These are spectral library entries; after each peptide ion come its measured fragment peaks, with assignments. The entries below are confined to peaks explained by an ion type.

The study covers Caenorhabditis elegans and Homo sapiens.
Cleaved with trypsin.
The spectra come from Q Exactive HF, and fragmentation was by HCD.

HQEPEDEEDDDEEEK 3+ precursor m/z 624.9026
129.103 100 y_1-H2O
130.087 47 y_1-NH3
147.113 85 y_1
249.098 14 b_2-NH3
258.145 30 y_2-H2O
266.124 42 b_2
276.156 33 y_2
342.128 20 internal PED
377.156 42 b_3-H2O
395.162 47 b_3
516.229 14 y_4-H2O
621.263 24 b_5
649.268 21 y_5
736.288 33 b_6
764.299 29 y_6
865.330 21 b_7
879.318 40 y_7
1008.363 24 y_8
Match confidence: 99%

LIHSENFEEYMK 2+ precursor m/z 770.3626
110.072 100 imm. H
120.081 14 imm. F
129.102 32 y_1-H2O
130.087 23 y_1-NH3
136.076 46 imm. Y
147.113 44 y_1
199.181 26 a_2
217.082 4 internal SE
225.099 18 internal HS
227.175 3 b_2
251.150 10 internal IH
259.092 4 internal EE
260.143 4 y_2-H2O
278.153 25 y_2
331.126 6 internal SEN
346.224 11 b_3-H2O
354.140 4 internal HSE
364.234 31 b_3
441.217 16 y_3
468.184 4 internal HSEN
570.258 9 y_4
580.306 3 b_5
648.273 16 y_10-H2O²⁺
657.278 38 y_10²⁺
699.304 6 y_5
841.419 4 b_7
846.368 4 y_6
960.415 5 y_7
970.458 5 b_8
1089.449 8 y_8
1099.510 8 b_9
1176.491 28 y_9
1313.552 10 y_10
Match confidence: 99%

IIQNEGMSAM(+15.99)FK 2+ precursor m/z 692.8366
101.071 38 imm. Q
102.055 7 imm. E
120.081 12 imm. F
129.102 20 y_1-H2O
130.086 7 y_1-NH3
147.113 19 y_1
199.181 100 a_2
226.083 14 internal NE-H2O
227.176 29 b_2
242.150 14 internal IQ
243.108 13 internal QN
244.093 5 internal NE
294.181 18 y_2
354.139 5 internal QNE-H2O
355.234 11 b_3
372.152 5 internal QNE
377.219 8 y_3-CH4SO
441.217 16 y_3
448.257 8 y_4-CH4SO
512.258 11 y_4
535.288 15 y_5-CH4SO
570.744 23 y_10-H2O²⁺
599.286 32 y_5
723.351 23 y_7-CH4SO
730.329 9 y_6
787.348 30 y_7
852.391 12 y_8-CH4SO
916.392 11 y_8
966.439 22 y_9-CH4SO
1030.435 22 y_9
1094.498 10 y_10-CH4SO
1141.473 14 y_10-NH3
1158.498 9 y_10
Match confidence: 99%

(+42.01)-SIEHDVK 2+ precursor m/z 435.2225
72.081 16 imm. V
84.045 8 imm. E-H2O
84.081 24 imm. K-NH3
86.097 100 imm. L/I
102.055 11 a_1
110.072 32 imm. H
129.103 30 y_1-H2O
130.050 4 b_1
130.087 19 y_1-NH3
147.113 35 y_1
215.139 6 a_2
225.123 7 b_2-H2O
243.135 4 b_2
246.181 16 y_2
361.207 4 y_3
364.127 5 internal EHD-H2O
382.136 9 internal EHD
498.271 5 y_4
624.267 7 b_5
627.309 5 y_5
Match confidence: 99%

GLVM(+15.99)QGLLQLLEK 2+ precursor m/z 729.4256
101.071 27 imm. Q
102.055 10 imm. E
129.103 46 y_1-H2O
130.087 33 y_1-NH3
143.118 75 a_2
147.113 79 y_1
171.113 100 b_2
199.181 14 internal LL-CO
215.139 14 internal LE-CO
227.175 14 internal LL
242.150 35 internal LQ
243.134 14 internal LE
247.111 38 internal VM(+15.99)
252.171 14 b_3-H2O
258.145 53 y_2-H2O
270.181 93 b_3
276.103 45 internal M(+15.99)Q
276.156 55 y_2
284.197 11 internal GLL
299.172 14 internal QGL
333.123 19 internal M(+15.99)QG
355.236 25 internal LLQ
389.240 58 y_3
412.255 20 internal QGLL
417.217 24 b_4
446.205 16 internal M(+15.99)QGL
502.324 53 y_4
612.371 21 y_5-H2O
613.357 21 y_5-NH3
630.383 38 y_5
743.468 48 y_6
856.559 22 y_7
913.573 94 y_8
1024.611 43 y_9-NH3
1041.634 40 y_9
1124.667 20 y_10-CH4SO
1188.671 21 y_10
Match confidence: 99%

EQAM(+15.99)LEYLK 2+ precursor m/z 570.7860
84.045 28 imm. E-H2O
84.081 34 imm. K-NH3
86.097 100 imm. L/I
101.071 13 imm. Q
102.056 27 a_1
129.102 50 y_1-H2O
130.086 40 y_1-NH3
136.076 52 imm. Y
147.113 67 y_1
215.138 7 internal LE-CO
240.098 40 b_2-H2O
243.134 8 internal LE
258.108 9 b_2
260.197 18 y_2
311.136 29 b_3-H2O
406.196 9 internal LEY
423.261 16 y_3
458.173 13 b_4-H2O
552.308 15 y_4
665.386 17 y_5
748.420 7 y_6-CH4SO
812.417 7 y_6
819.466 17 y_7-CH4SO
883.458 10 y_7
Match confidence: 99%